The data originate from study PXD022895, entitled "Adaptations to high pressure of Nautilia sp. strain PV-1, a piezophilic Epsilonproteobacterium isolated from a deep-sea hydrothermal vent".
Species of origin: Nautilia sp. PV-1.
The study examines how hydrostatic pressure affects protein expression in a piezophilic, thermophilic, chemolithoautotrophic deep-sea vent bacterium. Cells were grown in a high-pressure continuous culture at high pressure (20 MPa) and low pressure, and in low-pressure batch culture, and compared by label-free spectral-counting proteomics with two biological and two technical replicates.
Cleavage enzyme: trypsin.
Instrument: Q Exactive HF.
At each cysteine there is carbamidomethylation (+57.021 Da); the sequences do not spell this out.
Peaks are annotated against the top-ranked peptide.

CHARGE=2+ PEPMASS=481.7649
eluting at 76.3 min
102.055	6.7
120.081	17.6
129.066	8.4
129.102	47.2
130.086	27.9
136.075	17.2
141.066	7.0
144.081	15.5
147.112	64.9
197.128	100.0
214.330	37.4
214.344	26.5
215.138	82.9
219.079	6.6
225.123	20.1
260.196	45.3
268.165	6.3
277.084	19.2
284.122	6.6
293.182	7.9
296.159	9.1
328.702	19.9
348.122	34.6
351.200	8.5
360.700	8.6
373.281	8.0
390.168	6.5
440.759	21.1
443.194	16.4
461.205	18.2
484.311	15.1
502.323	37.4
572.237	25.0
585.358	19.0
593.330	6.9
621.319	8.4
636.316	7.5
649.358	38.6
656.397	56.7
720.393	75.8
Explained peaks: 102.06 a1; 129.10 y1-H2O; 130.09 y1-NH3; 147.11 y1; 215.14 a2; 219.08 internal AM(+15.99); 225.12 b2-H2O; 260.20 y2; 277.08 internal M(+15.99)E; 296.16 b3-H2O; 328.70 y6-CH4SO++; 348.12 internal AM(+15.99)E; 360.70 y6++; 373.28 y3; 390.17 internal M(+15.99)EI; 443.19 b4-H2O; 461.21 b4; 484.31 y4-H2O; 502.32 y4; 572.24 b5-H2O; 585.36 y5-CH4SO; 649.36 y5; 656.40 y6-CH4SO; 720.39 y6
Top hit: ELAM(+15.99)EILK
Confidence in the match: confident
Molecular formula: C42H75N9O14S | Calculated mass: 961.5154 Da | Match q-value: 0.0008 | Source protein: Abc transport system ATP-binding protein (NAMH_0209, B9L7M5) | Position in protein: 128-135 | Residues whose order the peaks leave open: E1-L2